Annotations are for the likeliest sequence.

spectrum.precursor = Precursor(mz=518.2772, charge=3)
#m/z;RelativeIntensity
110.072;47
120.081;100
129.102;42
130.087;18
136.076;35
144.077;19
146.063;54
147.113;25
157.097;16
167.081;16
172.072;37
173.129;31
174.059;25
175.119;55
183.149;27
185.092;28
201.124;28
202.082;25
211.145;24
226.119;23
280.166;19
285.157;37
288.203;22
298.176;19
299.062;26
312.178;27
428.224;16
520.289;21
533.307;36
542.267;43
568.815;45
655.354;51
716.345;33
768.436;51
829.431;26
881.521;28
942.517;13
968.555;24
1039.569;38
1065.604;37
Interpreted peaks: {"110.072": "imm(H)", "129.102": "y1-H2O", "130.087": "y1-NH3", "146.063": "a1", "147.113": "y1", "174.059": "b1", "280.166": "internal-PSL-H2O", "298.176": "internal-PSL", "428.224": "y4", "533.307": "y10²⁺", "542.267": "y5", "655.354": "y6", "768.436": "y7", "881.521": "y8", "968.555": "y9", "1065.604": "y10"}
Peptide candidates:
  (ac)-MISNPSLLLNSGHK [99%]
Mass error: +1.2 ppm
Share of listed intensity explained: 42%
Bond coverage: 9 of 13
Source protein: Aldo keto reductase (EmuJ_000156200, A0A087W016)
Location: 1-14
Measured neutral mass: 1551.810 Da
Residues whose order the peaks leave open: I2-N4, S11-H13

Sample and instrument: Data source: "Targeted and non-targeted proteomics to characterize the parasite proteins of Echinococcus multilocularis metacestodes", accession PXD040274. Sample organism: Echinococcus multilocularis. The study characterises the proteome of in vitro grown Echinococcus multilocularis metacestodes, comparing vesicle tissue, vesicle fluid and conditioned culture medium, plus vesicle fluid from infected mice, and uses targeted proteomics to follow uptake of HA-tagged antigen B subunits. The sample: material: metacestode vesicle tissue; method: nanoLC C18, Q Exactive, data-dependent label-free. Proteolysis: trypsin. Ions fragmented via HCD.